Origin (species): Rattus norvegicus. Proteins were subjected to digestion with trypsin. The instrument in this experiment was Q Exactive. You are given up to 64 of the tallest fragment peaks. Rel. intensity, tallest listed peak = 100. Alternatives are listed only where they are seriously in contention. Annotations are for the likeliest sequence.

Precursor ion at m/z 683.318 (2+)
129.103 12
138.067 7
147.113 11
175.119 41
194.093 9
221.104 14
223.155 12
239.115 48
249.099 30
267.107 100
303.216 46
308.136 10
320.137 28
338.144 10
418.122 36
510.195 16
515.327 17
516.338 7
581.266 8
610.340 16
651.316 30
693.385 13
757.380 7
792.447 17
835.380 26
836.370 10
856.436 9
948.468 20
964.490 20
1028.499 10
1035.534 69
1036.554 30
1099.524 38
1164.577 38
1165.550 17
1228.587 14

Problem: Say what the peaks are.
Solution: [(175.119, "y1 +R"), (610.340, "y6"), (757.380, "y7 +M[Oxidation]"), (856.436, "y8 +V"), (1028.499, "y10 +GD"), (1099.524, "y11 +A"), (1228.587, "y12 +E"), (267.107, "b2 +HE"), (338.144, "b3 +A"), (510.195, "b5 +GD"), (792.447, "y8-CH4SO"), (964.490, "y10-CH4SO"), (1035.534, "y11-CH4SO"), (1164.577, "y12-CH4SO"), (249.099, "b2-H2O"), (320.137, "b3-H2O"), (239.115, "a2"), (651.316, "precursor-CH4SO 2+")]

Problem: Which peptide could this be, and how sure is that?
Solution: HEAGDVM[Oxidation]GGHAIR
Match confidence: 99%
Alternative assignments: -

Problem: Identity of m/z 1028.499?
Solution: Ion y10 is the peak at m/z 1028.499: the last 10 residues (GDVMGGHAIR), charge 1+.

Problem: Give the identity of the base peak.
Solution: The peak at m/z 267.107 comes from b2, that is, the first 2 residues (HE), charge 1+.

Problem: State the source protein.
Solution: Cathepsin B (Ctsb, P00787), residues 269 to 281.